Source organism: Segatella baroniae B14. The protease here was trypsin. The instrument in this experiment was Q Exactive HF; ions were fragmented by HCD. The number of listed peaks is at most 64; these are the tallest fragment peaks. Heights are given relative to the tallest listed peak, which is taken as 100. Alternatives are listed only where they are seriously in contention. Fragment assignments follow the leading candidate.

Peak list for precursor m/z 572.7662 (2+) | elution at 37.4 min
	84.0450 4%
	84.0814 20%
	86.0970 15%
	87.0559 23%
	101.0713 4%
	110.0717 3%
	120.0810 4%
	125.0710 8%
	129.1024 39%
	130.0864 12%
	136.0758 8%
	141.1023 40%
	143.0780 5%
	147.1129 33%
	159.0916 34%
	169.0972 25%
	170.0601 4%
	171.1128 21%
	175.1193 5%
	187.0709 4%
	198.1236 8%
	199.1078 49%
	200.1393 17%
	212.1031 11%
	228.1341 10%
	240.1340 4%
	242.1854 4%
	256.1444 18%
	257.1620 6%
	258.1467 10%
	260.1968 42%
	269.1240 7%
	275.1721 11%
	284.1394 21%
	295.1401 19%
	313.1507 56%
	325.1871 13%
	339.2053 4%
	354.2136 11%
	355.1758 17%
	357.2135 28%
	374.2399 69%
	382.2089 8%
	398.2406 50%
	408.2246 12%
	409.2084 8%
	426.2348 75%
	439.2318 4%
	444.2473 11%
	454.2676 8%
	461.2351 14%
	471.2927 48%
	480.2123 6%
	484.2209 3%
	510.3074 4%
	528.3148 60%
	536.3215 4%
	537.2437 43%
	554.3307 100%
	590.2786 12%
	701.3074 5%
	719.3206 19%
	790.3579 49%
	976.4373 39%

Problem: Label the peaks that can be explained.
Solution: 147.11 (y1+ +K); 275.17 (y2+ +Q); 461.24 (y4+ +GE); 590.28 (y5+ +E); 719.32 (y6+ +E); 790.36 (y7+ +A); 976.44 (y8+ +W); 537.24 (y9++ +P); 169.10 (b2+ +AP); 355.18 (b3+ +W); 129.10 (y1-H2O+); 130.09 (y1-NH3+); 257.16 (y2-H2O+); 258.15 (y2-NH3+); 701.31 (y6-H2O+); 480.21 (y8-NH3++); 141.10 (a2+); 484.22 (int PWAE); 84.05 (immonium E-H2O); 84.08 (immonium K-NH3); 101.07 (immonium Q); 159.09 (immonium W)

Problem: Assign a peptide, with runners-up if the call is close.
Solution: {"APWAEEGEQK": "secure, 99%"}

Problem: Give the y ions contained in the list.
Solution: y1, y2, y4, y5, y6, y7, y8 and y9.

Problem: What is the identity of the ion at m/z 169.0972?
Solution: For m/z 169.0972, the assignment is b2+: the first 2 residues (AP), charge 1+.

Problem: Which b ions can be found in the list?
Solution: b2 and b3.